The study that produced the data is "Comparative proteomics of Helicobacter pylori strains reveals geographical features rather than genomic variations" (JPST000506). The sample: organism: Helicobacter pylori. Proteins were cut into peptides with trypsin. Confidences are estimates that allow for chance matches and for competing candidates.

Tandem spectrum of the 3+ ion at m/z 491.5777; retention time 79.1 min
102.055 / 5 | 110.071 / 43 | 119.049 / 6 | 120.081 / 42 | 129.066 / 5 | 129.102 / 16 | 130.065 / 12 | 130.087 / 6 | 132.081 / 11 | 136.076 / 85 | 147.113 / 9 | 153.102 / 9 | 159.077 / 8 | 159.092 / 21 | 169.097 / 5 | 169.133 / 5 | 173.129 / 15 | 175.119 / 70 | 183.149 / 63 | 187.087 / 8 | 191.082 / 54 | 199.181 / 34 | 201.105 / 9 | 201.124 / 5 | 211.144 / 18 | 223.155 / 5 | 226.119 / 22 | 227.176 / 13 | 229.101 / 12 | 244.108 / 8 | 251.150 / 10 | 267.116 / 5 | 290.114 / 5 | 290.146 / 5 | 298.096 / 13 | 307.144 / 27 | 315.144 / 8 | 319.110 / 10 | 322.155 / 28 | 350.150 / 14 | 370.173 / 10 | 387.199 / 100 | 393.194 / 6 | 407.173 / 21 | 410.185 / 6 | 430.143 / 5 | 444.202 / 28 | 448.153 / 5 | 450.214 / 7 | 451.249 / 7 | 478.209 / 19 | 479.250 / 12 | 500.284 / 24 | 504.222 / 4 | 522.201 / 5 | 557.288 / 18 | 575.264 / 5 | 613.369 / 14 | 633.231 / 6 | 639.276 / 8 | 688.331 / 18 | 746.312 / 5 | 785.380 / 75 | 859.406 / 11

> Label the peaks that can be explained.
147.11  y1
307.14  y2
444.20  y3
557.29  y4
688.33  y5
785.38  y6
393.19  y6^2+
350.15  b2
407.17  b3
478.21  b4
575.26  b5
129.10  y1-H2O
130.09  y1-NH3
290.11  y2-NH3
322.16  a2
450.21  a4
226.12  int(GAP)
315.14  int(WGA)
639.28  int(PMIHC[+57.0215])
110.07  imm(H)
136.08  imm(Y)
159.09  imm(W)

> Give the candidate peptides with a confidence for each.
YWGAPIPMIHC[+57.0215]K, very high, 99%

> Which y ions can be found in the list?
y1, y2, y3, y4, y5 and y6.

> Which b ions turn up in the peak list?
b2, b3, b4 and b5.